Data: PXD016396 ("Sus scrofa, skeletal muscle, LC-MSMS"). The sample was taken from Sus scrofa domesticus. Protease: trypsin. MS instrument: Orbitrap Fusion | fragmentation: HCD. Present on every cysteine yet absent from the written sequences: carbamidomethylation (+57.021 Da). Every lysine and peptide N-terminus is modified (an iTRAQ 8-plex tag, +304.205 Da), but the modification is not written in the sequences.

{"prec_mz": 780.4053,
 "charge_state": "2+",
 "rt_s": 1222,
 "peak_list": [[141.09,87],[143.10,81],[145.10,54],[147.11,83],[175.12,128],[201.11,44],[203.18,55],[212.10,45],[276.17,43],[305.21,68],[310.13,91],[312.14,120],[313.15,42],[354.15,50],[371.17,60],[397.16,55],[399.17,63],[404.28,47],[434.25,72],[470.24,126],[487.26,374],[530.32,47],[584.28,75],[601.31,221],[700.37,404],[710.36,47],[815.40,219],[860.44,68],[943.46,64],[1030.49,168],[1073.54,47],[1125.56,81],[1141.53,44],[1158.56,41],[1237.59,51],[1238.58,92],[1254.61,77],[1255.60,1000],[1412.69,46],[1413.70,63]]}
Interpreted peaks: {"175.12": "y1+", "212.10": "int. NP", "276.17": "y2+", "313.15": "int. PNT", "470.24": "y4-NH3+", "487.26": "y4+", "530.32": "b2+", "584.28": "y5-NH3+", "601.31": "y5+", "700.37": "y6+", "815.40": "y7+", "860.44": "b5+", "943.46": "y8+", "1030.49": "y9+", "1141.53": "y10-NH3+", "1158.56": "y10+"}
Peptide: PQSQDVNPNTR (near certain)
Chemical formula: C57[13C]7H106N21[15N]O23
Precursor mass error: -2.9 ppm
Explained intensity: 45%
Cleavages seen: 9 of 10
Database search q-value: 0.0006
Source protein: Titin (A0A480SN35)
Observed mass: 1558.796 Da
Order not fixed by the main ion series: P8-N9